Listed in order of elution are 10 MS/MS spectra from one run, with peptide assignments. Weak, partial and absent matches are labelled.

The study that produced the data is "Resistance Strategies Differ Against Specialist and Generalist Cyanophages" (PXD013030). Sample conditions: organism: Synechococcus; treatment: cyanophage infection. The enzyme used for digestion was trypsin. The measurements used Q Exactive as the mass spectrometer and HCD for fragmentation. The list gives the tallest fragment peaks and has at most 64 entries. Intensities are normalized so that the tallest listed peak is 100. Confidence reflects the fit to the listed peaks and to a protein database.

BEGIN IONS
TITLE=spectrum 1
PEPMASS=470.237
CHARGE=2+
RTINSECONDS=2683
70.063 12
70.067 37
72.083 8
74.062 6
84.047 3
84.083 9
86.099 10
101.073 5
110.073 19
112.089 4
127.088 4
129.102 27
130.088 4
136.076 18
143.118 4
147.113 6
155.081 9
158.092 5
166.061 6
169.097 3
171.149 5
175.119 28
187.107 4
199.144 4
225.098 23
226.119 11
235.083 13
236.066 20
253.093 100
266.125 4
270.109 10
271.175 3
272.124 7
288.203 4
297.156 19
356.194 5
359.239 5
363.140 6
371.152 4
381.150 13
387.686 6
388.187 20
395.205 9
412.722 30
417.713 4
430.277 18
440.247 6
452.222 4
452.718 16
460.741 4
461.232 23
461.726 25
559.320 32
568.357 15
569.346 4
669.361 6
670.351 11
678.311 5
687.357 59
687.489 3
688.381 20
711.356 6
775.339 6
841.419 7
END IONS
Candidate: none found

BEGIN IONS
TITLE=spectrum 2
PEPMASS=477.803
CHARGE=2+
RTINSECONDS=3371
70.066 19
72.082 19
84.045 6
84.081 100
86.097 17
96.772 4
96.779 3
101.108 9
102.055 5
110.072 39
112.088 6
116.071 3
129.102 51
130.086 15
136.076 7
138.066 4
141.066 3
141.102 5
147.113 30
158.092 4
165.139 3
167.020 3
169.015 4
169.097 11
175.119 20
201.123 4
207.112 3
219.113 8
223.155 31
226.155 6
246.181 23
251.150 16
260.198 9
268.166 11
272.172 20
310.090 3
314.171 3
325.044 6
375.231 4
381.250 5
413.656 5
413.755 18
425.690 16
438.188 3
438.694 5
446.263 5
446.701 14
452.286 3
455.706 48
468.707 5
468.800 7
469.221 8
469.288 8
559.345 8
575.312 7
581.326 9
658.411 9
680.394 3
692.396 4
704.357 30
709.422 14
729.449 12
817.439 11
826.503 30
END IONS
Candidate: KPAVIAEVK
Confidence: very strong, 99%
Runners-up: none found
Order not fixed by the main ion series: A6-E7
Peaks accounted for:
147.113  y1
246.181  y2
446.263  y4
559.345  y5
658.411  y6
729.449  y7
826.503  y8
413.755  y8 2+
226.155  b2
709.422  b7
129.102  y1-H2O
130.086  y1-NH3
692.396  b7-NH3
101.108  a1
468.800  p-H2O 2+
469.288  p-NH3 2+
268.166  internal PAV
314.171  internal IAE
381.250  internal PAVI
452.286  internal PAVIA
581.326  internal PAVIAE
70.066  P immonium
72.082  V immonium
84.045  E-H2O immonium
84.081  K-NH3 immonium
86.097  L/I immonium
102.055  E immonium

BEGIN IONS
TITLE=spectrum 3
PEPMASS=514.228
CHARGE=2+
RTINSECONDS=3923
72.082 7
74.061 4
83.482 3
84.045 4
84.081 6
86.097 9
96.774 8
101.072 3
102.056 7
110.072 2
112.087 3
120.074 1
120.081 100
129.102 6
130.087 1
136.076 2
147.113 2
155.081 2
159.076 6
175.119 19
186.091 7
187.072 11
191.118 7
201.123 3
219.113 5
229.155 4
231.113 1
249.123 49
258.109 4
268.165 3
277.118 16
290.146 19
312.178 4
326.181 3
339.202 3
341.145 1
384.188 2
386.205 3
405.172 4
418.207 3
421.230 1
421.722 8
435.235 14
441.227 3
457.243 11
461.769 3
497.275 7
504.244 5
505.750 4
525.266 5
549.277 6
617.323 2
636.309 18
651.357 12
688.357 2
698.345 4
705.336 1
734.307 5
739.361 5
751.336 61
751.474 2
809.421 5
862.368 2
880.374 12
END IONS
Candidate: no confident match

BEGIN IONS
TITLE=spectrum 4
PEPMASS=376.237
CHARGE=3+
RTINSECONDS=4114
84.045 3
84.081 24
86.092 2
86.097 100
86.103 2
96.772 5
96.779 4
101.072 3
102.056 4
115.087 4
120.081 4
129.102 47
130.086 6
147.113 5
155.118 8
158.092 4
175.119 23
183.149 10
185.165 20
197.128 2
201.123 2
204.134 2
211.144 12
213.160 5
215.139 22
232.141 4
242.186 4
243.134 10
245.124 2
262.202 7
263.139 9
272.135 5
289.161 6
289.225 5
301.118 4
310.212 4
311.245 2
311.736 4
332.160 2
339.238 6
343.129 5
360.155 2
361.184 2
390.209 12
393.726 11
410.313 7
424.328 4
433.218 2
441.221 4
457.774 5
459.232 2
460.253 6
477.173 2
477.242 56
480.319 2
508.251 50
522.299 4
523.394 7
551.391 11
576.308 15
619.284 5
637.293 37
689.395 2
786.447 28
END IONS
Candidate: VLKPLVSTNR
Confidence: very strong, 99%
Runners-up: none found
Order not fixed by the main ion series: V1-L2
Peaks accounted for:
175.119  y1
289.161  y2
390.209  y3
477.242  y4
576.308  y5
689.395  y6
786.447  y7
393.726  y7 2+
457.774  y8 2+
213.160  b2
551.391  b5
158.092  y1-NH3
272.135  y2-NH3
459.232  y4-H2O
211.144  b4-NH3 2+
185.165  a2
523.394  a5
242.186  internal LK
310.212  internal PLV
339.238  internal LKP
84.081  K-NH3 immonium
86.097  L/I immonium

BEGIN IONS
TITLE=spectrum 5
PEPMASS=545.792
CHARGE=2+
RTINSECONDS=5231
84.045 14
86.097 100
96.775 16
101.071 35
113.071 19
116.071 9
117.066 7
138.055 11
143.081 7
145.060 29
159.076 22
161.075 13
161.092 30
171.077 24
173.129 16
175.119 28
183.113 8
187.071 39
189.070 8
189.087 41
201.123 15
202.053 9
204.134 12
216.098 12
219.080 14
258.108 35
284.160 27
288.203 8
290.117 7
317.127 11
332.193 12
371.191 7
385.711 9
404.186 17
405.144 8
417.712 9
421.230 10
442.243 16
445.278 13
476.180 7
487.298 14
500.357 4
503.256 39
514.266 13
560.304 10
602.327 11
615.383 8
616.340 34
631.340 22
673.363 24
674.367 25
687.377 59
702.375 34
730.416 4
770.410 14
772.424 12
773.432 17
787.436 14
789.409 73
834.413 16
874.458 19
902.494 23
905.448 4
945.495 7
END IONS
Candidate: STLTGELVDR
Confidence: strong, 90%
Runners-up: none found
Order not fixed by the main ion series: S1-T2, T4-G5, E6-D9
Peaks accounted for:
175.119  y1
631.340  y5
789.409  y7
902.494  y8
189.087  b2
171.077  b2-H2O
284.160  b3-H2O
161.092  a2
84.045  E-H2O immonium
86.097  L/I immonium
Likely co-fragmented peptide: GMQVADAQLR, charge 2, m/z 544.78; its peaks: b2 189.070, y2 288.203, b3 317.127, y4 487.298, y5 602.327, y6 673.363, y7 772.424

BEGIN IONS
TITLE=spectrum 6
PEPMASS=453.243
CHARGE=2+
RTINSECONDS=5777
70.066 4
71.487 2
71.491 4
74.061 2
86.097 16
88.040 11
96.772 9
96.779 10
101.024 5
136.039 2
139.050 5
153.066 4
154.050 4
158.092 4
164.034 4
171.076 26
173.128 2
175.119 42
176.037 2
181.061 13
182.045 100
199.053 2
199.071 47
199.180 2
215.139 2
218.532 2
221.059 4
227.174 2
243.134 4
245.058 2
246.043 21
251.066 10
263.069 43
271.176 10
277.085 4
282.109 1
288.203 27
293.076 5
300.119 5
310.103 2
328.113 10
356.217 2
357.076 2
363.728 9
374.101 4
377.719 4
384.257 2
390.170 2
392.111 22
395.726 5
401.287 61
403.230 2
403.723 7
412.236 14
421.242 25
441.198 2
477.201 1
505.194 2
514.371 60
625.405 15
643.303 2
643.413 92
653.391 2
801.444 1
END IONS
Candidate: DM(+15.99)EIILR
Confidence: very strong, 99%
Runners-up: none found
Order not fixed by the main ion series: none
Peaks accounted for:
175.119  y1
288.203  y2
401.287  y3
514.371  y4
643.413  y5
395.726  y6 2+
263.069  b2
392.111  b3
505.194  b4
158.092  y1-NH3
271.176  y2-NH3
384.257  y3-NH3
625.405  y5-H2O
363.728  y6-CH4SO 2+
199.071  b2-CH4SO
245.058  b2-H2O
328.113  b3-CH4SO
374.101  b3-H2O
441.198  b4-CH4SO
88.040  a1
477.201  a4
421.242  p-CH4SO 2+
199.180  internal II-CO
215.139  internal EI-CO
227.174  internal II
243.134  internal EI
277.085  internal M(+15.99)E
356.217  internal EII
390.170  internal M(+15.99)EI
86.097  L/I immonium

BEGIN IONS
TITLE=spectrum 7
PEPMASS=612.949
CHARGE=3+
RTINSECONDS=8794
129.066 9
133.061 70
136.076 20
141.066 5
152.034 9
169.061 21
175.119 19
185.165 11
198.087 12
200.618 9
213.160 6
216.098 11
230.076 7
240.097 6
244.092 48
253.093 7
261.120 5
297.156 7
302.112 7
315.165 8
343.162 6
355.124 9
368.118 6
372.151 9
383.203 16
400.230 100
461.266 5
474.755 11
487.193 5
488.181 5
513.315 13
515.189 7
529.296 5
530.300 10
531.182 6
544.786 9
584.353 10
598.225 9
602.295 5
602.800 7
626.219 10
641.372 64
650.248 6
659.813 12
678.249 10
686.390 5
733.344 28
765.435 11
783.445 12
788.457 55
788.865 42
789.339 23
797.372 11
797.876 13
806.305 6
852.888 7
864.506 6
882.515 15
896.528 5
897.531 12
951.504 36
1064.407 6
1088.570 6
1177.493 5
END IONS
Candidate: no confident match

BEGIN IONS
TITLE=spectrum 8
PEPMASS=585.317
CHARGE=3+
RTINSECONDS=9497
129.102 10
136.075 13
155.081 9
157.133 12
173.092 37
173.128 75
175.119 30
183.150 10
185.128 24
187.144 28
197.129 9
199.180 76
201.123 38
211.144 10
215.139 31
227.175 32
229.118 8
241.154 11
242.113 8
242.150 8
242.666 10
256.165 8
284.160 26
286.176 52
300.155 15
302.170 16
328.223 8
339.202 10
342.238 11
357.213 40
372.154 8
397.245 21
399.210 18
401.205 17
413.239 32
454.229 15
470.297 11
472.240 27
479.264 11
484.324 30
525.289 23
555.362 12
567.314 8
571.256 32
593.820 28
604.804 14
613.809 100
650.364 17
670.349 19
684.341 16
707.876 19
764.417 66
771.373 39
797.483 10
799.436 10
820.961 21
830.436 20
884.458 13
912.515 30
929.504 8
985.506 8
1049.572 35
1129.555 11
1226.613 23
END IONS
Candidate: unidentified

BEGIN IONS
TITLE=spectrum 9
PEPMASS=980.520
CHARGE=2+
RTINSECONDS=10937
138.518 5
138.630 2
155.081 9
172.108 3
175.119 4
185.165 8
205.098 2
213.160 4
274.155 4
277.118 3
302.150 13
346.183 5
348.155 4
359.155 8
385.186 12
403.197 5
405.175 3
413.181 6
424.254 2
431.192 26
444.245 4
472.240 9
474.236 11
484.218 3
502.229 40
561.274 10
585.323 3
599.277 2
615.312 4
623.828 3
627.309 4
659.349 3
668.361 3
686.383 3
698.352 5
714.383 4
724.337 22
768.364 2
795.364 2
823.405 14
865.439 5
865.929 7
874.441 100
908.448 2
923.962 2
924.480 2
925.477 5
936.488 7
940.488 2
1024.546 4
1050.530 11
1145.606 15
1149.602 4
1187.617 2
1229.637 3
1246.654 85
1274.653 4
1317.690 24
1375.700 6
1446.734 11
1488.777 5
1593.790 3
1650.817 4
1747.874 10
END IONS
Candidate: LVPGFEAPVNLVYSQGNR
Confidence: very strong, 99%
Runners-up: none found
Order not fixed by the main ion series: L1-V2, S14-Q15, G16-N17
Peaks accounted for:
175.119  y1
346.183  y3
561.274  y5
724.337  y6
823.405  y7
936.488  y8
1050.530  y9
1149.602  y10
1246.654  y11
623.828  y11 2+
1317.690  y12
659.349  y12 2+
1446.734  y13
1593.790  y14
1650.817  y15
1747.874  y16
874.441  y16 2+
213.160  b2
714.383  b7
1024.546  b10
1229.637  y11-NH3
615.312  y11-NH3 2+
865.439  y16-H2O 2+
865.929  y16-NH3 2+
185.165  a2
686.383  a7
155.081  internal PG
205.098  internal GF
277.118  internal FE
302.150  internal PGF
348.155  internal FEA
405.175  internal GFEA
424.254  internal PVNL
431.192  internal PGFE
502.229  internal PGFEA
599.277  internal PGFEAP

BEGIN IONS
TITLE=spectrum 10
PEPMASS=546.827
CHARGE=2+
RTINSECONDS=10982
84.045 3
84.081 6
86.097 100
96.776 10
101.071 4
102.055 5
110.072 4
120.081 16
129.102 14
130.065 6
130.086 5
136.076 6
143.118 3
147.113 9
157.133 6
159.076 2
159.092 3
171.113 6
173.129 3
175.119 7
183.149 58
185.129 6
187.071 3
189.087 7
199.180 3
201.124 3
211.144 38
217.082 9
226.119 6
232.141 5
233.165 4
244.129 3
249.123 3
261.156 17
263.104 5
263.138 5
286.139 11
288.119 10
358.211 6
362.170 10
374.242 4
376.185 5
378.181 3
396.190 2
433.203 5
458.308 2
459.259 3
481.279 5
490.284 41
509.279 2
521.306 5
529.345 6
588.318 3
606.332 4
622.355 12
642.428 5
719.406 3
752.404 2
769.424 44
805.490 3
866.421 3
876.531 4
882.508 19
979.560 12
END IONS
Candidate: IPIFTFINK
Confidence: weak, 50%
Runners-up: LPIFTFINK (weak, 50%)
Leucine and isoleucine cannot be told apart here.
Peaks accounted for, taking the likeliest candidate:
147.113  y1
261.156  y2
374.242  y3
521.306  y4
622.355  y5
769.424  y6
882.508  y7
979.560  y8
490.284  y8 2+
211.144  b2
719.406  b6
129.102  y1-H2O
130.086  y1-NH3
244.129  y2-NH3
752.404  y6-NH3
481.279  y8-H2O 2+
183.149  a2
249.123  internal FT
358.211  internal PIF
378.181  internal FTF-H2O
396.190  internal FTF
459.259  internal PIFT
509.279  internal IFTF
606.332  internal PIFTF
84.081  K-NH3 immonium
86.097  L/I immonium
120.081  F immonium